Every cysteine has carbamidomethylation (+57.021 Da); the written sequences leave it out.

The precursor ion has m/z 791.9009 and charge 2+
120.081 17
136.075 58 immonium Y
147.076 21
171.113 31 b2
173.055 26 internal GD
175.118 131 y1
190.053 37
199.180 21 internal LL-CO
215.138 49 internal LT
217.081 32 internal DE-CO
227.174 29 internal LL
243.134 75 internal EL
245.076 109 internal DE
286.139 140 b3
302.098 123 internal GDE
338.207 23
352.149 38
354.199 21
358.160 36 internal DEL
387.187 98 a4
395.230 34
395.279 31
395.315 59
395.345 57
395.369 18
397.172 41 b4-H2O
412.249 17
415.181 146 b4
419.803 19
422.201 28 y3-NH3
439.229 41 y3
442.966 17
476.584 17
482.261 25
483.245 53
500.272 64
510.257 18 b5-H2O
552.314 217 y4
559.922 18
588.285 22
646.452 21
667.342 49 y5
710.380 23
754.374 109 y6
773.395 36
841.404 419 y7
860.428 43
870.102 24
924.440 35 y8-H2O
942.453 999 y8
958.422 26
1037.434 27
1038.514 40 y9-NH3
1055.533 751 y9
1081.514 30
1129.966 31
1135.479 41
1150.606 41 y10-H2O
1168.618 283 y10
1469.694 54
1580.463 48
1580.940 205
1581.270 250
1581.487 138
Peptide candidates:
* LGDELLTSSDIYTR (0.99)
Mods: none
Molecular formula: C68H111N17O26
Theoretical neutral mass: 1581.7886 Da
Explained intensity: 72%
Observed mass: 1581.787 Da
Residues the ladder does not order: L1-G2, Y12-T13

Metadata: Species: Schistosoma mansoni. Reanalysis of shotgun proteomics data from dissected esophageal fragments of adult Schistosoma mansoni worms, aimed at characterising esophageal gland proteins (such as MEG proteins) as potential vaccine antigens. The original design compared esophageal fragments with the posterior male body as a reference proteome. The sample: material: esophageal fragment of adult worm; time: adult, 45 days after mouse infection. The protein sample was treated with trypsin for digestion. Acquisition was done on Q Exactive HF.